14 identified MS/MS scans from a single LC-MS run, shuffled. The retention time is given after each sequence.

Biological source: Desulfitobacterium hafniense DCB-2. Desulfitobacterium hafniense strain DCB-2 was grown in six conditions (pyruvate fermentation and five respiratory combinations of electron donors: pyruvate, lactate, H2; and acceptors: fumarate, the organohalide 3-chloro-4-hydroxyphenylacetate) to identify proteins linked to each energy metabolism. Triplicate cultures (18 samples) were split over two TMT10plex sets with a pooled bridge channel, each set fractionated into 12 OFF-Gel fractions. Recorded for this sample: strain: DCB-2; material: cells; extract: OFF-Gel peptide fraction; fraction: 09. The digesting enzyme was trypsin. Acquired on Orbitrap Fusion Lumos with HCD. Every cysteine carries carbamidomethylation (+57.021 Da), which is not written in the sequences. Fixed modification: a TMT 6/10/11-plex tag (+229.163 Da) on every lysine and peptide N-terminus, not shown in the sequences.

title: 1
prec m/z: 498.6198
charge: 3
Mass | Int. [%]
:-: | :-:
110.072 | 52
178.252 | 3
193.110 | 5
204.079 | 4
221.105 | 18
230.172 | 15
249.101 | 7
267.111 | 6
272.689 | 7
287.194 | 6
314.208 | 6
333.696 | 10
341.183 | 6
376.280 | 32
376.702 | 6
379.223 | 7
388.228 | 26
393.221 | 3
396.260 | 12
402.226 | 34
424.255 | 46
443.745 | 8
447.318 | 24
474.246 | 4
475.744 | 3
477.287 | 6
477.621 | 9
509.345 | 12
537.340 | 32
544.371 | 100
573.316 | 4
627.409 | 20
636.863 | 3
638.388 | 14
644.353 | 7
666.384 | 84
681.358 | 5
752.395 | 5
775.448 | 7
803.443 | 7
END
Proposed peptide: GHLEHM(ox)PAK
Match confidence: 0.99
Ions assigned: {"immonium H": 110.072, "cleaved tag": 230.172, "EH-H2O internal": 249.101, "EH internal": 267.111, "y3++": 272.689, "b1": 287.194, "b4++": 333.696, "y1": 376.280, "b5-H2O++": 393.221, "a2": 396.260, "b5++": 402.226, "b2": 424.255, "y2": 447.318, "b6++": 475.744, "precursor-CH4SO+++": 477.287, "precursor-CH4SO+++ 13C": 477.621, "a3": 509.345, "b3": 537.340, "y3": 544.371, "y4-CH4SO": 627.409, "a4": 638.388, "b4": 666.384, "a5": 775.448, "b5": 803.443}
Recorded at 44.0 min

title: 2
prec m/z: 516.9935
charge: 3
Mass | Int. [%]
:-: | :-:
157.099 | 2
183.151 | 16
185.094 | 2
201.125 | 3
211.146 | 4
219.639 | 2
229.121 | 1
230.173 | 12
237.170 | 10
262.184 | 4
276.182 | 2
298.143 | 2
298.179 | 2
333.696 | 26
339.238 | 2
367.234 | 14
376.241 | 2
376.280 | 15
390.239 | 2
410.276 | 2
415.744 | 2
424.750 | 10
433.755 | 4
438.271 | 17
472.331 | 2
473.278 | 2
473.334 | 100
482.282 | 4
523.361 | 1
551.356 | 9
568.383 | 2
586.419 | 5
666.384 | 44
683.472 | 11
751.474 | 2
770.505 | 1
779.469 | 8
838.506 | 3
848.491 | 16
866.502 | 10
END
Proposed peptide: HALDLSPLPK
Match confidence: 0.99
Ions assigned: {"SP-CO internal": 157.099, "PL-CO internal": 183.151, "SP internal": 185.094, "LS internal": 201.125, "PL internal": 211.146, "b2++": 219.639, "LD internal": 229.121, "cleaved tag": 230.173, "y2++": 237.170, "b3++": 276.182, "LSP internal": 298.179, "b4++": 333.696, "a1": 339.238, "b1": 367.234, "y1": 376.280, "b5++": 390.239, "a2": 410.276, "b6-H2O++": 424.750, "b6++": 433.755, "b2": 438.271, "b7-H2O++": 473.278, "y2": 473.334, "b7++": 482.282, "a3": 523.361, "b3": 551.356, "y3": 586.419, "b4": 666.384, "y4": 683.472, "a5": 751.474, "y5": 770.505, "b5": 779.469, "a6": 838.506, "b6-H2O": 848.491, "b6": 866.502}
Recorded at 82.8 min

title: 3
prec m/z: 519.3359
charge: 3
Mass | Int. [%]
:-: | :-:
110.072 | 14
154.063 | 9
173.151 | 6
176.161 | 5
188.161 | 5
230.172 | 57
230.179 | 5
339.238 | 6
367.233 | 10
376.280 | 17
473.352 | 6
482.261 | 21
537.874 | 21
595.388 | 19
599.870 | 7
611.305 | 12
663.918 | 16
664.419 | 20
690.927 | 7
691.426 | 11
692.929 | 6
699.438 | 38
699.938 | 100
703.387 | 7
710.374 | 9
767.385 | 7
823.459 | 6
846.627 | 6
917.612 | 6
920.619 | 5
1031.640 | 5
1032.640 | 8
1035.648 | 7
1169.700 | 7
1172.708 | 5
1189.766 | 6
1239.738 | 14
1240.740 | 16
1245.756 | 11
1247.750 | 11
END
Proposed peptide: HDEVLKK
Match confidence: 0.99
Ions assigned: {"immonium H": 110.072, "cleaved tag": 230.172, "a1": 339.238, "b1": 367.233, "y1": 376.280, "y4++": 473.352, "b2": 482.261, "y5++": 537.874, "y6++": 595.388, "b3": 611.305, "b4": 710.374, "b5": 823.459, "y3": 846.627, "y6": 1189.766}
Recorded at 56.8 min

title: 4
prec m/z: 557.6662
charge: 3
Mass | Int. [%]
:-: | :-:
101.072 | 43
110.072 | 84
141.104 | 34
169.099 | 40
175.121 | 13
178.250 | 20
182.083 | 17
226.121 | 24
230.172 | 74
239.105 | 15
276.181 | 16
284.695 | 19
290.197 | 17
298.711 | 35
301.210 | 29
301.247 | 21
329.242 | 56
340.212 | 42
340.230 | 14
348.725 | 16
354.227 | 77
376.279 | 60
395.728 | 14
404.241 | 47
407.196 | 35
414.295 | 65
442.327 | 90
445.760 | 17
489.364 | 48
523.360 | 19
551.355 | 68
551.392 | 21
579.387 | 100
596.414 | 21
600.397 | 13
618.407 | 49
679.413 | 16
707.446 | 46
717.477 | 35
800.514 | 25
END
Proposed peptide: ALHQQM(ox)VELK
Match confidence: 0.99
Ions assigned: {"immonium Q": 101.072, "immonium H": 110.072, "cleaved tag": 230.172, "b3++": 276.181, "b1": 301.210, "b4++": 340.212, "y1": 376.279, "b5-NH3++": 395.728, "b5++": 404.241, "b2": 414.295, "y2": 489.364, "a3": 523.360, "b3": 551.355, "y3-H2O": 600.397, "y3": 618.407, "b4": 679.413, "y4": 717.477, "y5-CH4SO": 800.514}
Recorded at 66.1 min

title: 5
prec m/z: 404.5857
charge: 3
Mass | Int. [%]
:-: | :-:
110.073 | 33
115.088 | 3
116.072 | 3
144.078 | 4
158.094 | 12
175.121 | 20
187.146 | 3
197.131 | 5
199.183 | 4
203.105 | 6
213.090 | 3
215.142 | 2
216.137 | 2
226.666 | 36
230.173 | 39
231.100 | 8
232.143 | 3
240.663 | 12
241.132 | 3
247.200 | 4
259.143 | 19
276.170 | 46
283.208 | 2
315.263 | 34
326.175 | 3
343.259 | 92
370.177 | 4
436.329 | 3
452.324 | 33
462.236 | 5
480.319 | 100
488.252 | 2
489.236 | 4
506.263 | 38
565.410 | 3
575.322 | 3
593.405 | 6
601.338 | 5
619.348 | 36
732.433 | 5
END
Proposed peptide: LHILTETR
Match confidence: 0.99
Ions assigned: {"immonium H": 110.073, "y1-NH3": 158.094, "y1": 175.121, "LT-CO internal": 187.146, "LT-H2O internal": 197.131, "TE-CO internal": 203.105, "TE-H2O internal": 213.090, "LT internal": 215.142, "cleaved tag": 230.173, "TE internal": 231.100, "b2++": 240.663, "y2-NH3": 259.143, "y2": 276.170, "a1": 315.263, "b1": 343.259, "a2": 452.324, "b2": 480.319, "y4-H2O": 488.252, "y4-NH3": 489.236, "y4": 506.263, "a3": 565.410, "b3": 593.405, "y5-H2O": 601.338, "y5": 619.348, "y6": 732.433}
Recorded at 71.7 min

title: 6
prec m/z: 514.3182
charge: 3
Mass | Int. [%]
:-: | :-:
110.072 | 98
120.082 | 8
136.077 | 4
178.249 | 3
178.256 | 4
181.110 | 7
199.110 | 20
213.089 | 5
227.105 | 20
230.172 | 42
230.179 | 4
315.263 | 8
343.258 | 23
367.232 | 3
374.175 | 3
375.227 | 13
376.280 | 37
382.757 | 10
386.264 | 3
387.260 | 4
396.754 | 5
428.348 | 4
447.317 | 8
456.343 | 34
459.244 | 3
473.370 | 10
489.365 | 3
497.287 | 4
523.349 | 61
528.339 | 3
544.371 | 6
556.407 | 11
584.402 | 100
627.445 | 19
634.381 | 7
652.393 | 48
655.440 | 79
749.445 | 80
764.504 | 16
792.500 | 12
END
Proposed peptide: LLQAHPEFK
Match confidence: 0.99
Ions assigned: {"immonium H": 110.072, "immonium F": 120.082, "PE-CO internal": 199.110, "PE internal": 227.105, "cleaved tag": 230.172, "a1": 315.263, "b1": 343.258, "PEF internal": 374.175, "y4++": 375.227, "y1": 376.280, "b5++": 396.754, "a2": 428.348, "b2": 456.343, "y2": 523.349, "a3": 556.407, "b3": 584.402, "a4": 627.445, "y3-H2O": 634.381, "y3": 652.393, "b4": 655.440, "y4": 749.445, "a5": 764.504, "b5": 792.500}
Recorded at 80.1 min

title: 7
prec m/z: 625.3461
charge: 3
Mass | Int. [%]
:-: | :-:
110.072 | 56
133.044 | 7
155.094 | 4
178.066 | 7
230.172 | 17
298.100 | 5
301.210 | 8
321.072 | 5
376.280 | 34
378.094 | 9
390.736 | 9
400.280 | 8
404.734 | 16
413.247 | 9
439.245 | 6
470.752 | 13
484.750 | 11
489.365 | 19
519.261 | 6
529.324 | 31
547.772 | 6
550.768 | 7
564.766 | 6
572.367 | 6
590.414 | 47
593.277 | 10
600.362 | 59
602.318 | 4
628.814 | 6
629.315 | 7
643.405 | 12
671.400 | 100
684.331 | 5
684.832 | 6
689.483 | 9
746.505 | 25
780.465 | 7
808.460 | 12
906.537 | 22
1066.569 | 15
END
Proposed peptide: AVEAAHCCGVTIK
Match confidence: 0.99
Ions assigned: {"immonium H": 110.072, "immonium C(cam)": 133.044, "cleaved tag": 230.172, "HC internal": 298.100, "b1": 301.210, "CC internal": 321.072, "y1": 376.280, "CCG internal": 378.094, "b2": 400.280, "b6++": 404.734, "b7++": 484.750, "y2": 489.365, "b3": 529.324, "b8++": 564.766, "a4": 572.367, "y3": 590.414, "b9++": 593.277, "b4": 600.362, "y8++": 602.318, "a5": 643.405, "b5": 671.400, "b11-H2O++": 684.331, "b11-H2O++ 13C": 684.832, "y4": 689.483, "y5": 746.505, "a6": 780.465, "b6": 808.460, "y6": 906.537, "y7": 1066.569}
Recorded at 66.8 min

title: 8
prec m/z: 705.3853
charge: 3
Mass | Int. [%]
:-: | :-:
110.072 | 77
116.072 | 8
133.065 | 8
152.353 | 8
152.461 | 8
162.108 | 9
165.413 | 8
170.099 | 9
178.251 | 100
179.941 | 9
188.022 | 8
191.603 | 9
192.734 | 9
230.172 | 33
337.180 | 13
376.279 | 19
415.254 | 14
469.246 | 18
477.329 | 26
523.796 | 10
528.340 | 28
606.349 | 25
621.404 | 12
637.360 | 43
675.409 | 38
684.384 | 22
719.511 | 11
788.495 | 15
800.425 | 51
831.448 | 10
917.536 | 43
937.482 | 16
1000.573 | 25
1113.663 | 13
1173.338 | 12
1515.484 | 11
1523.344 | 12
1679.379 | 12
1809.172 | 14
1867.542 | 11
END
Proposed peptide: NALFLEM(ox)IHYCTK
Match confidence: 0.99
Ions assigned: {"immonium H": 110.072, "cleaved tag": 230.172, "y1": 376.279, "b2": 415.254, "y5++": 469.246, "y2": 477.329, "b3": 528.340, "y3": 637.360, "b4": 675.409, "b5": 788.495, "y4": 800.425, "b6": 917.536, "y5": 937.482, "b7-CH4SO": 1000.573, "b8-CH4SO": 1113.663}
Recorded at 92.9 min

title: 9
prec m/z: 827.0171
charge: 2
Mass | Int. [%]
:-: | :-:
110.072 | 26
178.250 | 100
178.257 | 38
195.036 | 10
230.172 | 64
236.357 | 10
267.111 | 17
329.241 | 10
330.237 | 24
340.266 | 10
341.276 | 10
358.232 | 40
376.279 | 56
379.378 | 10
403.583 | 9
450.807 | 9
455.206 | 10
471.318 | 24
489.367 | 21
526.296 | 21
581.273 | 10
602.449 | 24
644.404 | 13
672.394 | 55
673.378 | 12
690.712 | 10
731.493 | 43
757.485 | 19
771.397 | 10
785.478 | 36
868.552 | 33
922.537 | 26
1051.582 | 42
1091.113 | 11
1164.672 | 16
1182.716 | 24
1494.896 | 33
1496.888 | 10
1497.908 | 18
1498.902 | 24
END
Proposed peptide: QISNIHEIIK
Match confidence: 0.99
Ions assigned: {"immonium H": 110.072, "cleaved tag": 230.172, "HE internal": 267.111, "a1": 330.237, "b1": 358.232, "y1": 376.279, "b2": 471.318, "y2": 489.367, "b7++": 526.296, "y3": 602.449, "b4": 672.394, "y4": 731.493, "a5": 757.485, "b5": 785.478, "y5": 868.552, "b6": 922.537, "b7": 1051.582, "b8": 1164.672, "y8": 1182.716}
Recorded at 78.9 min

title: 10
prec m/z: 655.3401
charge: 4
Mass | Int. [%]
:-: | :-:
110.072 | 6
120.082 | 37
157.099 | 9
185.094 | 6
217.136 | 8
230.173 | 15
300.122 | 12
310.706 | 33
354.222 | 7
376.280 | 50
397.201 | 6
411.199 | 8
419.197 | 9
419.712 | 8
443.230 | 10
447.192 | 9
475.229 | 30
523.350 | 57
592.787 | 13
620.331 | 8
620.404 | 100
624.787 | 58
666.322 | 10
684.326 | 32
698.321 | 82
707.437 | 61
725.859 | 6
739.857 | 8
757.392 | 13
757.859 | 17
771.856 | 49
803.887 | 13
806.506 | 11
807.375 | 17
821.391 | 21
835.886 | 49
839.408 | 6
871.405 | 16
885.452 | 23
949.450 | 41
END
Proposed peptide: GM(ox)SYHQPSDFFAGAAVSPFK
Match confidence: 0.99
Ions assigned: {"immonium H": 110.072, "immonium F": 120.082, "PS-CO internal": 157.099, "PS internal": 185.094, "cleaved tag": 230.173, "PSD internal": 300.122, "y3++": 310.706, "y4++": 354.222, "y1": 376.280, "b5++": 411.199, "PSDF internal": 447.192, "b6++": 475.229, "y2": 523.350, "b4-CH4SO": 620.331, "y3": 620.404, "b9++": 624.787, "b4-H2O": 666.322, "b4": 684.326, "b10++": 698.321, "y4": 707.437, "b5-CH4SO": 757.392, "b11++": 771.856, "y5": 806.506, "b12++": 807.375, "b5": 821.391, "b13++": 835.886, "b14++": 871.405, "b6-CH4SO": 885.452, "b6": 949.450}
Recorded at 97.6 min

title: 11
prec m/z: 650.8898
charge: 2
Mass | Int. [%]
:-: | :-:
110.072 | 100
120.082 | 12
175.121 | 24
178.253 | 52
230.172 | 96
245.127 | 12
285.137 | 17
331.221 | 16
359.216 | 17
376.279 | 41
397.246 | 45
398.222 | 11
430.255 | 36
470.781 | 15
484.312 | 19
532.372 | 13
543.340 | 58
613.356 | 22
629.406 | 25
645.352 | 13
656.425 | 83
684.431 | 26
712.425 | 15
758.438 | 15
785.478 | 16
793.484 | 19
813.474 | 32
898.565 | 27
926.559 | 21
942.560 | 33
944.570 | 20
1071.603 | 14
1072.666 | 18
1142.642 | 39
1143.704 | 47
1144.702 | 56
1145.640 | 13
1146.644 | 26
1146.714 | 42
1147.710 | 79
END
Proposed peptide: EAIIHFVSR
Match confidence: 0.99
Ions assigned: {"immonium H": 110.072, "immonium F": 120.082, "y1": 175.121, "cleaved tag": 230.172, "y2-NH3": 245.127, "a1": 331.221, "b1": 359.216, "b5++": 397.246, "IHF internal": 398.222, "b2": 430.255, "b6++": 470.781, "b3": 543.340, "y5": 645.352, "b4": 656.425, "y6": 758.438, "b5": 793.484, "y8": 942.560}
Recorded at 79.6 min

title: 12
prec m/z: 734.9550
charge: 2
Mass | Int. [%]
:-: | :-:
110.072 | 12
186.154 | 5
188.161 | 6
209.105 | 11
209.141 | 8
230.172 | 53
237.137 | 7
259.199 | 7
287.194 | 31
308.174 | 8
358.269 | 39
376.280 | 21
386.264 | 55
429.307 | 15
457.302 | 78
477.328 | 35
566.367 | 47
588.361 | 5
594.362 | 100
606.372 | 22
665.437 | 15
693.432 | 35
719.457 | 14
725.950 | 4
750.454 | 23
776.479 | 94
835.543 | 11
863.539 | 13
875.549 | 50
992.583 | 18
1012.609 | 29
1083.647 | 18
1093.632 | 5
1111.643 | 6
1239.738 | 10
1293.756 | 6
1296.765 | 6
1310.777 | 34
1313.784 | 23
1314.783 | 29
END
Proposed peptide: GVAHVGLETK
Match confidence: 0.99
Ions assigned: {"immonium H": 110.072, "AH internal": 209.105, "HV-CO internal": 209.141, "cleaved tag": 230.172, "HV internal": 237.137, "a1": 259.199, "b1": 287.194, "VAH internal": 308.174, "a2": 358.269, "y1": 376.280, "b2": 386.264, "a3": 429.307, "b3": 457.302, "y2": 477.328, "a4": 566.367, "y3-H2O": 588.361, "b4": 594.362, "y3": 606.372, "a5": 665.437, "b5": 693.432, "y4": 719.457, "precursor-H2O++": 725.950, "b6": 750.454, "y5": 776.479, "a7": 835.543, "b7": 863.539, "y6": 875.549, "b8": 992.583, "y7": 1012.609, "y8": 1083.647, "b9": 1093.632}
Recorded at 65.7 min

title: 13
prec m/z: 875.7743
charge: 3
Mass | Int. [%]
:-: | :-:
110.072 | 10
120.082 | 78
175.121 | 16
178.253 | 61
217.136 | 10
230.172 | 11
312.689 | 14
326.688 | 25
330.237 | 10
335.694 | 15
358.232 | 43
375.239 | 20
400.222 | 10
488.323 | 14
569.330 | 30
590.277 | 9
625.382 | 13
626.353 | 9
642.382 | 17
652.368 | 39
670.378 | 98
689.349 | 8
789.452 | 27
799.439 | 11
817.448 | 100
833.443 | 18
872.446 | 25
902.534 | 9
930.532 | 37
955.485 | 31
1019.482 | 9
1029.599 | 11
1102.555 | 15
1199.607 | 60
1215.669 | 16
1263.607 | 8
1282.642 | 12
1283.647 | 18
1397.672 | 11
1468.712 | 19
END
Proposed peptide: GAPNTFIVADM(ox)PFM(ox)SCHLSIR
Match confidence: 0.99
Ions assigned: {"immonium H": 110.072, "immonium F": 120.082, "y1": 175.121, "cleaved tag": 230.172, "a2": 330.237, "b2": 358.232, "y3": 375.239, "y4": 488.323, "b4": 569.330, "y5": 625.382, "a5": 642.382, "b5-H2O": 652.368, "b5": 670.378, "a6": 789.452, "b6-H2O": 799.439, "b6": 817.448, "y7": 872.446, "a7": 902.534, "b7": 930.532, "y8-CH4SO": 955.485, "y8": 1019.482, "b8": 1029.599, "y9-CH4SO": 1102.555, "y10-CH4SO": 1199.607, "b10": 1215.669, "y10": 1263.607}
Recorded at 94.6 min

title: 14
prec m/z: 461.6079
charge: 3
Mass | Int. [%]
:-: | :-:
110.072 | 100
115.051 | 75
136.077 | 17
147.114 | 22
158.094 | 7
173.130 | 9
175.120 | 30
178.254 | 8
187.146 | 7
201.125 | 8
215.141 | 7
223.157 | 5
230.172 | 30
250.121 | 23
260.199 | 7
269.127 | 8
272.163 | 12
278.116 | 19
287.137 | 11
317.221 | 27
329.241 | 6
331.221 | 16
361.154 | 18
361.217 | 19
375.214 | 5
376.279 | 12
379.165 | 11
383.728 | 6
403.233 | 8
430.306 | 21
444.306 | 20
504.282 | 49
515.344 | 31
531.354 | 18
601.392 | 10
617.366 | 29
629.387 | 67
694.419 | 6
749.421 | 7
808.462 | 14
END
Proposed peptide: TLANHLTVER
Match confidence: 0.99
Ions assigned: {"immonium H": 110.072, "y1-NH3": 158.094, "TV-CO internal": 173.130, "y1": 175.120, "LT-CO internal": 187.146, "TV internal": 201.125, "LT internal": 215.141, "cleaved tag": 230.172, "y2-NH3": 287.137, "b1": 331.221, "b5-NH3++": 375.214, "b5++": 383.728, "y3": 403.233, "b2": 444.306, "y4": 504.282, "b3": 515.344, "a4": 601.392, "y5": 617.366, "b4": 629.387, "b5-NH3": 749.421}
Recorded at 63.2 min